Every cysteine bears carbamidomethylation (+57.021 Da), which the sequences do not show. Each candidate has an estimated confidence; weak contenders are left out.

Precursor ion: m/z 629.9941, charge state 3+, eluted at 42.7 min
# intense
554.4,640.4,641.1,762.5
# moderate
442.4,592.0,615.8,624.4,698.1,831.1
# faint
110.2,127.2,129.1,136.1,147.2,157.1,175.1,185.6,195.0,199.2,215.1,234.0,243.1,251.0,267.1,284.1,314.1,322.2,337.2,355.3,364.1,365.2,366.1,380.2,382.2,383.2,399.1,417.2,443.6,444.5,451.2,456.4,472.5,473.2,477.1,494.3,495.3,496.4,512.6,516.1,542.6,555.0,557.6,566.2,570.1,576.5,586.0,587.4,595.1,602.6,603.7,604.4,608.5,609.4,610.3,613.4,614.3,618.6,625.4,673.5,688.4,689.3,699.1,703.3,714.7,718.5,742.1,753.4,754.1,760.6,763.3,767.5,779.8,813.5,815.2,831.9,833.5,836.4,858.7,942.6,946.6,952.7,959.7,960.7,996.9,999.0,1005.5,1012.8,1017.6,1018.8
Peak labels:
y1 +R: 175.1
y8^2+: 442.4
y11^2+ +AVE: 592.0
y12^2+ +P: 640.4
y13^2+ +D: 698.1
y14^2+ +E: 762.5
y15^2+ +H: 831.1
y15^3+: 554.4
b3 +[Carbamyl]-ALH: 365.2
b5 +ED: 609.4
parent-H2O^3+: 624.4
imm(H): 110.2
b3 M+1: 366.1
b5 M+1: 610.3
Top hit: [Carbamyl]-ALHEDPAVESPVRPATR (50%) or something unlisted (50%)

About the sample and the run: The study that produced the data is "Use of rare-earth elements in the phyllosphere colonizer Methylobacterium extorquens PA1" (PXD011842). The sample material stems from Methylorubrum extorquens PA1. The proteins had been digested by trypsin. Instrument used: Orbitrap Fusion. Fragmentation used: HCD. Fragment m/z values are accurate only to about 0.5.